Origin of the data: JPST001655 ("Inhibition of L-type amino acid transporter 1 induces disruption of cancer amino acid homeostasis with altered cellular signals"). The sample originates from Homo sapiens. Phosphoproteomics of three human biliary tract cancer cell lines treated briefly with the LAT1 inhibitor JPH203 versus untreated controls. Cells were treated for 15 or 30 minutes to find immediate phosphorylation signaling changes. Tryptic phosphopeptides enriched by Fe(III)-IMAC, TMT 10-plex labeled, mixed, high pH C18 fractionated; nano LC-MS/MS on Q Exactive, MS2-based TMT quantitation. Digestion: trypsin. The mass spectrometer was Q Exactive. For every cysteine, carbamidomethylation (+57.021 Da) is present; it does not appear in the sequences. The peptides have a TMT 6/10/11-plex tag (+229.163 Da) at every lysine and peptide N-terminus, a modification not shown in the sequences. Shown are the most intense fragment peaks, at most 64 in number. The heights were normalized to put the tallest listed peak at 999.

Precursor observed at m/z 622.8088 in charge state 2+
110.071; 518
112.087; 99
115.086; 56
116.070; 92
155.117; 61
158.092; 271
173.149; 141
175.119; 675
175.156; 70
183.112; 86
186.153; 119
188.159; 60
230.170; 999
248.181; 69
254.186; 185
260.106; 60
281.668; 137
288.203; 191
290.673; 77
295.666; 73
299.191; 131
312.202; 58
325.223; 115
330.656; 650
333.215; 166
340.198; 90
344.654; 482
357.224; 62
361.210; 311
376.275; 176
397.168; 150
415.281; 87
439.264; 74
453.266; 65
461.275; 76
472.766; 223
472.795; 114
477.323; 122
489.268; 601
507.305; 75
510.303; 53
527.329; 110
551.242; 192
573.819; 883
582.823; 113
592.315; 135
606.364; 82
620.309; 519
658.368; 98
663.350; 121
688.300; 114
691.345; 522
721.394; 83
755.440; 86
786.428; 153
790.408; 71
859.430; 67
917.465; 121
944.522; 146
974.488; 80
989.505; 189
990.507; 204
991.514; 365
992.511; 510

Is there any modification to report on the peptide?
Yes: phosphorylation on S6.

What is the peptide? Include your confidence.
{"MQMAVS[+79.9663]LR": "99%"}

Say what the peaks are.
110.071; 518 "?"
112.087; 99 "imm(R-NH3)"
115.086; 56 "?"
116.070; 92 "?"
155.117; 61 "?"
158.092; 271 "y1-NH3"
173.149; 141 "?"
175.119; 675 "y1"
175.156; 70 "?"
183.112; 86 "?"
186.153; 119 "?"
188.159; 60 "?"
230.170; 999 "intact tag"
248.181; 69 "?"
254.186; 185 "?"
260.106; 60 "?"
281.668; 137 "?"
288.203; 191 "y2"
290.673; 77 "?"
295.666; 73 "?"
299.191; 131 "?"
312.202; 58 "?"
325.223; 115 "?"
330.656; 650 "?"
333.215; 166 "a1"
340.198; 90 "?"
344.654; 482 "?"
357.224; 62 "y3-H3PO4"
361.210; 311 "b1"
376.275; 176 "?"
397.168; 150 "?"
415.281; 87 "?"
439.264; 74 "?"
453.266; 65 "?"
461.275; 76 "a2"
472.766; 223 "?"
472.795; 114 "?"
477.323; 122 "?"
489.268; 601 "b2"
507.305; 75 "?"
510.303; 53 "?"
527.329; 110 "y5-H3PO4"
551.242; 192 "?"
573.819; 883 "prec-H3PO4²⁺"
582.823; 113 "?"
592.315; 135 "a3"
606.364; 82 "?"
620.309; 519 "b3"
658.368; 98 "y6-H3PO4"
663.350; 121 "a4"
688.300; 114 "?"
691.345; 522 "b4"
721.394; 83 "?"
755.440; 86 "?"
786.428; 153 "y7-H3PO4"
790.408; 71 "b5"
859.430; 67 "b6-H3PO4"
917.465; 121 "?"
944.522; 146 "?"
974.488; 80 "?"
989.505; 189 "?"
990.507; 204 "?"
991.514; 365 "?"
992.511; 510 "?"

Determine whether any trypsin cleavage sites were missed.
No missed sites.

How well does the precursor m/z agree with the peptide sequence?
A theoretical m/z of 622.8083 puts the error at +0.8 ppm.